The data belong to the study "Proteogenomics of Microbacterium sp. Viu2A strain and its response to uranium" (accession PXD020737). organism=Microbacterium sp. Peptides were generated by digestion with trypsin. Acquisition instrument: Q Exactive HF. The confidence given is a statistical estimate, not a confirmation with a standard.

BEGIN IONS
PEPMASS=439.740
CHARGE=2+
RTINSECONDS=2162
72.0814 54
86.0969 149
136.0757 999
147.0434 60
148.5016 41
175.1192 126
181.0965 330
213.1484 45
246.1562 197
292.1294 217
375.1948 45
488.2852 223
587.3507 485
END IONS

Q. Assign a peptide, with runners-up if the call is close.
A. YQVLEAR [0.99]

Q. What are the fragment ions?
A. 72.0814 imm. V, 86.0969 imm. L/I, 136.0757 imm. Y, 175.1192 y1, 246.1562 y2, 292.1294 b2, 375.1948 y3, 488.2852 y4, 587.3507 y5

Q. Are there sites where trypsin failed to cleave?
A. No.

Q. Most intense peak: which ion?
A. m/z 136.0757 is assigned as imm. Y, that is, the immonium ion of tyrosine.

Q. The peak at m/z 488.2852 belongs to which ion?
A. m/z 488.2852 is due to y4, that is, the last 4 residues (LEAR), charge 1+.